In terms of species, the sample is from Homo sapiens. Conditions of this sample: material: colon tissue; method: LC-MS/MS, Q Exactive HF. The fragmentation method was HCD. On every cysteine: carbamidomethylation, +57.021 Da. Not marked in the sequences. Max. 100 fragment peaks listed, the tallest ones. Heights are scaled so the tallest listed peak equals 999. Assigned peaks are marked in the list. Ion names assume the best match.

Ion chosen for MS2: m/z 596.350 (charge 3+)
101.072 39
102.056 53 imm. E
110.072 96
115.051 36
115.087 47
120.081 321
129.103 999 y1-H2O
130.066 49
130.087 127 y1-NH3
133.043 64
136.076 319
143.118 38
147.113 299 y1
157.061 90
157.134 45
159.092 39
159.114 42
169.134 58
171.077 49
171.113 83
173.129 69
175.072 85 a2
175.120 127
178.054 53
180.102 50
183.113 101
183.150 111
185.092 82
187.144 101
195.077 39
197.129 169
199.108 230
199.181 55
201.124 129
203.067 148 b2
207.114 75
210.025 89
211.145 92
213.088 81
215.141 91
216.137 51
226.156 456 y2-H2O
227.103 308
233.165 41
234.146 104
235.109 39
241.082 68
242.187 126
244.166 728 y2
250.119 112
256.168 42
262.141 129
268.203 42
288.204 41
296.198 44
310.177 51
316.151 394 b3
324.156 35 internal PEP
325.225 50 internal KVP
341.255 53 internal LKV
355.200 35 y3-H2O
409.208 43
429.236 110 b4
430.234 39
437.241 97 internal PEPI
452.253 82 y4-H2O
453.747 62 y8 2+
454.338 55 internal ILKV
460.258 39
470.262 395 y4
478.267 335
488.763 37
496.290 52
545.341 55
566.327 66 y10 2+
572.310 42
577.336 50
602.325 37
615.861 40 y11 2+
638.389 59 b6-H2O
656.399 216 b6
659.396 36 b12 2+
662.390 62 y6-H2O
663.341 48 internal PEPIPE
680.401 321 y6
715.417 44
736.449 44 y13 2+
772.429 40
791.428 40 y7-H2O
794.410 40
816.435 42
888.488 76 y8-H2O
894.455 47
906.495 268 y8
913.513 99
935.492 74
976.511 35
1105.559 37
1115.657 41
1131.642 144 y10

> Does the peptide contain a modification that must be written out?
No, there is none to report.

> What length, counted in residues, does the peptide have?
Residue count: 16.

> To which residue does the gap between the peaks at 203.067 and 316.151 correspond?
Observed 113.084, residue mass 113.084, matched to leucine or isoleucine (L/I).

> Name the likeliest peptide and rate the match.
SDILKVPKPEPIPEPK (confidence 99%)

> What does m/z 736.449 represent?
mz=736.449; ion=y13 2+; description=the last 13 residues (LKVPKPEPIPEPK), charge 2+

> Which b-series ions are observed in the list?
b2, b3, b4, b6 and b12.

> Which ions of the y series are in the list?
y1, y2, y4, y6, y8, y10, y11 and y13.

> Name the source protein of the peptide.
Serine/arginine repetitive matrix protein 1 (SRRM1, Q8IYB3), residues 242 to 257.